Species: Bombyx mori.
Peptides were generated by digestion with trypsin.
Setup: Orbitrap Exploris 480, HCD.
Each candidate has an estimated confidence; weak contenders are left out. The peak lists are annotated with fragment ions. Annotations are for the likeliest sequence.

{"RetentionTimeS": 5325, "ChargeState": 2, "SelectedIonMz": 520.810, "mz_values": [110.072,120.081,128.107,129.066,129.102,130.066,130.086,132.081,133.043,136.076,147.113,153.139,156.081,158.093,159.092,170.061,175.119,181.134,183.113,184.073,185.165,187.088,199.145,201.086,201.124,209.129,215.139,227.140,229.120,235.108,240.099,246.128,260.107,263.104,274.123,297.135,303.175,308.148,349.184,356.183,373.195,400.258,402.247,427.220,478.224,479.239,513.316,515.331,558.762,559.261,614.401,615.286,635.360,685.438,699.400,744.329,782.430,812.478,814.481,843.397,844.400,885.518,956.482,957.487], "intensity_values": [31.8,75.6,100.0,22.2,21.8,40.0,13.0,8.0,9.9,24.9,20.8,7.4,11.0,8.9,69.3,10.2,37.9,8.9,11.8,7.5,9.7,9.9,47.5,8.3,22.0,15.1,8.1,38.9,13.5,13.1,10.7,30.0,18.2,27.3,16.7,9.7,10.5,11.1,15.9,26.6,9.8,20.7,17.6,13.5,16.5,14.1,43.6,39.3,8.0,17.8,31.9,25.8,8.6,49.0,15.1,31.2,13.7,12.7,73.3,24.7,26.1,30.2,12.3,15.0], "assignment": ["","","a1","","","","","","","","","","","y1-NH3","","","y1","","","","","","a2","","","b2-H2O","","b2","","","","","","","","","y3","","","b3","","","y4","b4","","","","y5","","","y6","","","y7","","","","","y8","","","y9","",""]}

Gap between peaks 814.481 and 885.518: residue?
The peaks are 71.037 apart, matching alanine (A) with residue mass 71.037.

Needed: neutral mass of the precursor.
Using (m/z − 1.00728) × 2, the mass is 1039.605 Da.

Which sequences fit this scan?
[+42.0106]-LAEAVLVGAR (prob. 85%)

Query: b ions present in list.
b2, b3 and b4.

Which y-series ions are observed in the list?
y1, y3, y4, y5, y6, y7, y8 and y9.